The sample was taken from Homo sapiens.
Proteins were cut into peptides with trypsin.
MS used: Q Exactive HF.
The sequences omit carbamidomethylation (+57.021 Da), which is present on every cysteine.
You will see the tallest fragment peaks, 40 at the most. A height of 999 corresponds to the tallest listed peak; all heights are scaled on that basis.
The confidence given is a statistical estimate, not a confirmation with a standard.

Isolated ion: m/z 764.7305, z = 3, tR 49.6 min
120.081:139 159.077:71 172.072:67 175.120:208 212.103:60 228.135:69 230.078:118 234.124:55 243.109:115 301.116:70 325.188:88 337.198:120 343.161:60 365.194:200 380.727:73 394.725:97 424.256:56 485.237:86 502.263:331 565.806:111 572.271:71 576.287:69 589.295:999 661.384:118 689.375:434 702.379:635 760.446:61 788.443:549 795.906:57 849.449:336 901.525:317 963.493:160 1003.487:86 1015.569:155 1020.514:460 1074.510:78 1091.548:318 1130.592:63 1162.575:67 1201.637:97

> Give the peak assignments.
- y1, 175.12
- y4, 502.26
- y5, 589.30
- y6, 702.38
- y7, 849.45
- y8, 963.49
- y9, 1020.51
- y10, 1091.55
- b3, 228.14
- b4, 365.19
- b6, 576.29
- b7, 689.38
- b8, 788.44
- b8(2+), 394.73
- b9, 901.53
- b10, 1015.57
- b11, 1130.59
- b11(2+), 565.81
- b12, 1201.64
- b16(2+), 795.91
- y4-NH3, 485.24
- y5-NH3, 572.27
- y9-NH3, 1003.49
- a4, 337.20
- a8, 760.45
- int(GN), 172.07
- int(PN), 212.10
- int(NN(+0.98)), 230.08
- int(AGN), 243.11
- int(NN(+0.98)A), 301.12
- int(PNI), 325.19
- int(INN(+0.98)), 343.16
- int(PNIV), 424.26
- immonium F, 120.08

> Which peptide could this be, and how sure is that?
1. VAGHPNIVINN(+0.98)AAGNFISPTER, probability 95%

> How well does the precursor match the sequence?
The mass error is +1.7 ppm, as the calculated m/z is 764.7292.

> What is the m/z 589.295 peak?
The annotation at m/z 589.295 is y5, which stands for the last 5 residues (SPTER), charge 1+.